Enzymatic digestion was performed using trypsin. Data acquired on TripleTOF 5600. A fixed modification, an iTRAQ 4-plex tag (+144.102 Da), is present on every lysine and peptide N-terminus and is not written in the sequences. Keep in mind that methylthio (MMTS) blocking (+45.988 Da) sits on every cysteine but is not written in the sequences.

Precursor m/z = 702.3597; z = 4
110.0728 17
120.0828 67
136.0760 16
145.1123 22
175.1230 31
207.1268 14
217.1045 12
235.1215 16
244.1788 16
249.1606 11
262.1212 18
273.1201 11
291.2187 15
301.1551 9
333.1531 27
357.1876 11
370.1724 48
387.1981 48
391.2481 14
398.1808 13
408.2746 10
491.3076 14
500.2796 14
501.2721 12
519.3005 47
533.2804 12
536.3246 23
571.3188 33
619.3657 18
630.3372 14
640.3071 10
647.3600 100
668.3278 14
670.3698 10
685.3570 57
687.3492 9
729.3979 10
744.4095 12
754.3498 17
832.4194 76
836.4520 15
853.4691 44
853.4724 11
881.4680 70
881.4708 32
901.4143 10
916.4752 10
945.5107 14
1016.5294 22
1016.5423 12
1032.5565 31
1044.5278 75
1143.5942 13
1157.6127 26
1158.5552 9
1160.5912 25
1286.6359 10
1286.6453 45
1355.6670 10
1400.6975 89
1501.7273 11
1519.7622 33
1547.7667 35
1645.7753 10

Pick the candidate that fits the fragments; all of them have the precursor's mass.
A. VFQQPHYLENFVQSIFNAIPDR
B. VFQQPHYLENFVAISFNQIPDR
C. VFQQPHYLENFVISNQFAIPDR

A.

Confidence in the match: 99%
Peak identities:
110.0728	immonium H
120.0828	immonium F
136.0760	immonium Y
244.1788	b1
273.1201	y2-17
333.1531	internal FNA
370.1724	y3-17
387.1981	y3
391.2481	b2
398.1808	internal PHY
491.3076	a3
500.2796	y4
519.3005	b3
571.3188	y5
619.3657	a4
630.3372	y11(2+)
640.3071	internal PHYLE
647.3600	b4
668.3278	y6-17
685.3570	y6
744.4095	b5
754.3498	internal PHYLEN
832.4194	y7
853.4724	a6
881.4708	b6
945.5107	y8
1016.5423	a7
1032.5565	y9
1044.5278	b7
1157.6127	b8
1160.5912	y10
1286.6453	b9
1400.6975	b10
1519.7622	a11
1547.7667	b11